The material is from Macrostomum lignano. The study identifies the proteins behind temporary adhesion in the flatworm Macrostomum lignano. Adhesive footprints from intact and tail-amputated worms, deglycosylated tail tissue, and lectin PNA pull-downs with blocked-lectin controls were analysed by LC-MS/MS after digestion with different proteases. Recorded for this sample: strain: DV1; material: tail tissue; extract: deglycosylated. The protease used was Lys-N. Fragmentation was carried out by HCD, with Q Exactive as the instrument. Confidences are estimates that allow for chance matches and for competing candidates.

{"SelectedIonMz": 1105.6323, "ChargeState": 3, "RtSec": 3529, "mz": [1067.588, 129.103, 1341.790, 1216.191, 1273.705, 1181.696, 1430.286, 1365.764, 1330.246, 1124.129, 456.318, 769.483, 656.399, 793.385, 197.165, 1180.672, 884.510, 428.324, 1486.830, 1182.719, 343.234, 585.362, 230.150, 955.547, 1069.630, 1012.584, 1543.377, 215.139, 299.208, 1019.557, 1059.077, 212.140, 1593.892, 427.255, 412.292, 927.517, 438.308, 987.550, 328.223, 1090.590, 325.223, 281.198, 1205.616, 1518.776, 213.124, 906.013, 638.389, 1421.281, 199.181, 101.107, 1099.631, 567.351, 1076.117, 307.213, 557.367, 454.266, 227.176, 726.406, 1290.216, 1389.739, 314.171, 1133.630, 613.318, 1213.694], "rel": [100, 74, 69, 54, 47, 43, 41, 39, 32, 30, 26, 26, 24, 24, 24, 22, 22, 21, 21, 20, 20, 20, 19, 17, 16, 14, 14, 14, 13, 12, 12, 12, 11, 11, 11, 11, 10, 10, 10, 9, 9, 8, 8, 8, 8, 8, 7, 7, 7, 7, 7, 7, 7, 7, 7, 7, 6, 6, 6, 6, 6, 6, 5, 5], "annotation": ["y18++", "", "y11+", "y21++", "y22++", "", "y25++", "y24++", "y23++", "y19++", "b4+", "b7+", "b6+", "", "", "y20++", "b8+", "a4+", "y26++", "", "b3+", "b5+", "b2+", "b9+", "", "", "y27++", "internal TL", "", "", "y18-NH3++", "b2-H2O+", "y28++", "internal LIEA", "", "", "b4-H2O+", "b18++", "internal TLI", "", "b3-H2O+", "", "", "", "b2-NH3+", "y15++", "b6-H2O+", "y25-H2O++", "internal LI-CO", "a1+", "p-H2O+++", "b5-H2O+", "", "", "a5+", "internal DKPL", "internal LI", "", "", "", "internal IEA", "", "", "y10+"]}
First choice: KTLIEALDAIIPPERPTDKPLRLPLQDVY (very high, 99%)
Modified residues: none
Molecular formula: C152H252N38O44
Precursor error: +3.0 ppm
Measured neutral mass: 3313.875 Da